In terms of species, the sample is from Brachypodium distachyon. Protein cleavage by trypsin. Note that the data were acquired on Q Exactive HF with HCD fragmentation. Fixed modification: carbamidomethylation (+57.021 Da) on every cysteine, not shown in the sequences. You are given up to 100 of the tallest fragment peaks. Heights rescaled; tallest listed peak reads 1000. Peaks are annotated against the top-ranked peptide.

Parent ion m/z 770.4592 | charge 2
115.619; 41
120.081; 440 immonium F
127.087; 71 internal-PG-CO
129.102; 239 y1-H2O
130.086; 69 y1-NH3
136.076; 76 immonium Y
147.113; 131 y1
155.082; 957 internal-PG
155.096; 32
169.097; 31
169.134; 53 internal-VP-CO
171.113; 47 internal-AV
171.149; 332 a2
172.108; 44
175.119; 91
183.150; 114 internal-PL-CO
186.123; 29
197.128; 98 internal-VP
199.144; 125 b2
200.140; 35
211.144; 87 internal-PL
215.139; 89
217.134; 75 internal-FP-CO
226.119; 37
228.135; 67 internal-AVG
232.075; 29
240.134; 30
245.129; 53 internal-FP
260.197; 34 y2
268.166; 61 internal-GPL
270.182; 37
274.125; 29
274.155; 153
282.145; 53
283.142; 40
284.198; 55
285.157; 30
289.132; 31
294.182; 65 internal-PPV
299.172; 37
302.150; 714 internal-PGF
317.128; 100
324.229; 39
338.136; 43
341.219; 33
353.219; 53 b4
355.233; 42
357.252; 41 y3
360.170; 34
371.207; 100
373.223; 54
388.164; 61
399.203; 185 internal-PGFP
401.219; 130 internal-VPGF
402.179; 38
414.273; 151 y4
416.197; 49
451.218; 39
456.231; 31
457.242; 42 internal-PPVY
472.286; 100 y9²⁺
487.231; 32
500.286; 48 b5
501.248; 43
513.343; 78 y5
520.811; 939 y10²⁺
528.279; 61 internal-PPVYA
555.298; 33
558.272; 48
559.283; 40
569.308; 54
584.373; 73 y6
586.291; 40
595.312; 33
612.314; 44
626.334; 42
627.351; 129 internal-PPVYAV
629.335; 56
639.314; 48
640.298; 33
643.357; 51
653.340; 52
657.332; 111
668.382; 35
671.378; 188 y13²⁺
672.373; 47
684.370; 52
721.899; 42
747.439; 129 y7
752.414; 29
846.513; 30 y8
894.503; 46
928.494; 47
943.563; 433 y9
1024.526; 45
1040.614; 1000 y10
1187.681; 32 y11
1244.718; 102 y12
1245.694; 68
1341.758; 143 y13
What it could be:
1. VVPGFPPVYAVGPLK	highly likely, 90%
Elemental formula: C77H118N16O17
Precursor error: +11.5 ppm
Intensity explained: 74%
Backbone bonds with an ion: 13 of 14
From protein: Glycosyltransferase (LOC100826193, I1GZD7)
Protein positions: 245-259
Precursor neutral mass: 1538.904 Da
Order not shown by the fragments: none